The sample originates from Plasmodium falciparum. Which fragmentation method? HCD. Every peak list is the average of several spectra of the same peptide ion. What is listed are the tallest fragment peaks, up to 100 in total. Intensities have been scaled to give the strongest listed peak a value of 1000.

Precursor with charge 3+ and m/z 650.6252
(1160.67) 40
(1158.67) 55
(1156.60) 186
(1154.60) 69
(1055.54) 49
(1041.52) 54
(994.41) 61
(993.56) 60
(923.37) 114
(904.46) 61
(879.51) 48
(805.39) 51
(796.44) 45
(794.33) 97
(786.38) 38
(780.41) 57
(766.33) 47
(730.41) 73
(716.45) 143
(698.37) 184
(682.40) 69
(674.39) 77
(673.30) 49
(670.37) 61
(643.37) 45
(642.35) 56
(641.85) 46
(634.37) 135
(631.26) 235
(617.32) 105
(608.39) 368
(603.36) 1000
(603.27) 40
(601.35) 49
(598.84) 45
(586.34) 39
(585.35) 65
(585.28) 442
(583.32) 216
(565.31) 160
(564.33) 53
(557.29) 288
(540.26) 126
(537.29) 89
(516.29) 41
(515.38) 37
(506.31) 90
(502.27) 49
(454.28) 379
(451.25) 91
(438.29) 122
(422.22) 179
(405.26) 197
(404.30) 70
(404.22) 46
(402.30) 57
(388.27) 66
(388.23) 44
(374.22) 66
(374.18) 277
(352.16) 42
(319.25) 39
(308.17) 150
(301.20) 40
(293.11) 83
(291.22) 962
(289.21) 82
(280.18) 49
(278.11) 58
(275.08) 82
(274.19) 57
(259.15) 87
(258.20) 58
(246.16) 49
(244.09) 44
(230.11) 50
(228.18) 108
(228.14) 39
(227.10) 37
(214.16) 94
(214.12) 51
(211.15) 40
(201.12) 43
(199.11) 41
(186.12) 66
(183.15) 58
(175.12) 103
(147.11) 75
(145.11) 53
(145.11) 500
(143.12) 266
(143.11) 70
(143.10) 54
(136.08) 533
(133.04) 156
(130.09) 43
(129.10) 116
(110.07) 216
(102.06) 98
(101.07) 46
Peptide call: (itraq4)-NDPC(cam)YEAC(cam)NVEYK(itraq4)
Estimated confidence: 0.99
Formula: C77[13C]6H124N20[15N]2O28S2 | Explained intensity: 34% | Cleavages seen: 11 of 12
Fragment matches:
- imm E, 102.06
- imm C(cam), 133.04
- imm Y, 136.08
- cleaved tag, 145.11
- b1, 259.15
- y1-NH3, 274.19
- y1, 291.22
- b2, 374.18
- y2, 454.28
- y3-H2O, 565.31
- y3, 583.32
- a4, 603.27
- b4, 631.26
- y4, 682.40
- a5, 766.33
- b5, 794.33
- y5, 796.44
- b6, 923.37
- b7, 994.41